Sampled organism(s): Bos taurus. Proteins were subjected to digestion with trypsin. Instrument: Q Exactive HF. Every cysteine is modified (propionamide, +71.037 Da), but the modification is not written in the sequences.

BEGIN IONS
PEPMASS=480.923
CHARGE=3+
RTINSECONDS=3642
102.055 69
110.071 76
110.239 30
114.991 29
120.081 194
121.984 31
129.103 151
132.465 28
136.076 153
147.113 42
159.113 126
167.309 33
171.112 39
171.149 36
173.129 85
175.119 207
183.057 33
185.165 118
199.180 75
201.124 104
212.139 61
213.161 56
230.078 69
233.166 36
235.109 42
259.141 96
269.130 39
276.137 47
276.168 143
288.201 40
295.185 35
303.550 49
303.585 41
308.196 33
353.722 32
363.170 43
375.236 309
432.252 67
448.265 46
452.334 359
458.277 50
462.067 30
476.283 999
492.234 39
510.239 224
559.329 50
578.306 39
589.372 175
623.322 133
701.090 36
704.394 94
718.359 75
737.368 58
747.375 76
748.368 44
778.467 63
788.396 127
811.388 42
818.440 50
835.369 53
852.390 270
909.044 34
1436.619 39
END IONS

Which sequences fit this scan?
KM(ox)SFLNDLTVTR, 0.99

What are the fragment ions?
y4 at 476.283, y3 at 375.236, b7 at 852.390, b4 at 510.239, y1 at 175.119, immonium F at 120.081, y5 at 589.372, y2 at 276.168, b5 at 623.322, b7-CH4SO at 788.396, TV internal at 201.124, y2-NH3 at 259.141, y6 at 704.394, TV-CO internal at 173.129, ND internal at 230.078, b2-CH4SO at 212.139, b6 at 737.368, b7-NH3 at 835.369, y4-H2O at 458.277, y7 at 818.440, b2 at 276.137, b3 at 363.170, SF internal at 235.109, b4-H2O at 492.234, y5++ at 295.185

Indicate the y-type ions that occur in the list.
y1, y2, y3, y4, y5, y6 and y7.